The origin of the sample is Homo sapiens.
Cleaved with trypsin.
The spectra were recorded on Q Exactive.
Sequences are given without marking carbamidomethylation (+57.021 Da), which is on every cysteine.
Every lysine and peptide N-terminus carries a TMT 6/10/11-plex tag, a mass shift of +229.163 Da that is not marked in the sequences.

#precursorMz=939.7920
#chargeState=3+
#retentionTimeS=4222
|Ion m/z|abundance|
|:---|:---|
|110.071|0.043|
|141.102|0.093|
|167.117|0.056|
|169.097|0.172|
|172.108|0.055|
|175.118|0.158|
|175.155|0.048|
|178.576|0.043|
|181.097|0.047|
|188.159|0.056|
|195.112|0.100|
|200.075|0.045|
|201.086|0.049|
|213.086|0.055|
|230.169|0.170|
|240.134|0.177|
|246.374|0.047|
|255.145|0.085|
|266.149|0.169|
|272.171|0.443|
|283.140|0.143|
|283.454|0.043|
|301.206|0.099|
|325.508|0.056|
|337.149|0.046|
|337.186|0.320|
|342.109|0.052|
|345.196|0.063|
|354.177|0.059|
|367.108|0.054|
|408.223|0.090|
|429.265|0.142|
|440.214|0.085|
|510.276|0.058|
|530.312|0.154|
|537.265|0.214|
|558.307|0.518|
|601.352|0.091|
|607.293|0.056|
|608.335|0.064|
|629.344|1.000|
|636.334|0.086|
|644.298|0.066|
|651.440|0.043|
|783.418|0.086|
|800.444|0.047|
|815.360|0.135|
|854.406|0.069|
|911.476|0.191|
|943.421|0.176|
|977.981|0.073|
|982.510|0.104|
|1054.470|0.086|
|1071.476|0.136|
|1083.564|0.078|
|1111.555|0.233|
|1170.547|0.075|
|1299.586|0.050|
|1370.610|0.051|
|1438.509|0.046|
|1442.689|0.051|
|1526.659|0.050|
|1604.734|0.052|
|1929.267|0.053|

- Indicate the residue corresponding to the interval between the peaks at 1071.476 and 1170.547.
  The separation is 99.071, consistent with valine (V) at residue mass 99.068.

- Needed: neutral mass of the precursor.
  The calculation (m/z − 1.00728) × 3 returns 2816.354 Da.

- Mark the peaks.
  175.118	y1
272.171	y2
644.298	y5
815.360	y7
943.421	y9
1071.476	y10
1170.547	y11
1299.586	y12
301.206	b1
429.265	b2
558.307	b3
629.344	b4
783.418	b6
911.476	b7
982.510	b8
1111.555	b9
255.145	y2-NH3
530.312	a3
601.352	a4
1083.564	a9
141.102	internal AP-CO
167.117	internal PP-CO
169.097	internal AP
195.112	internal PP
201.086	internal EA
240.134	internal PAA
266.149	internal PPA
283.140	internal PGQ
337.186	internal PPAA
354.177	internal APGQ
408.223	internal PPAAA
440.214	internal PAAAE
537.265	internal PPAAAE
230.169	tag ion

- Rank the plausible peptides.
  AQEAPGQAEPPAAAEVQGAGNENEPR
Confidence: confident, 99%
Close rivals: nothing close

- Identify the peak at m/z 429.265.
  The ion b2 accounts for m/z 429.265: the first 2 residues (AQ), charge 1+.

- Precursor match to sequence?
  Error +0.5 ppm vs. calculated m/z 939.7915.

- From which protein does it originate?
  Na(+)/H(+) exchange regulatory cofactor NHE-RF1 (NHERF1, O14745), residues 113 to 138.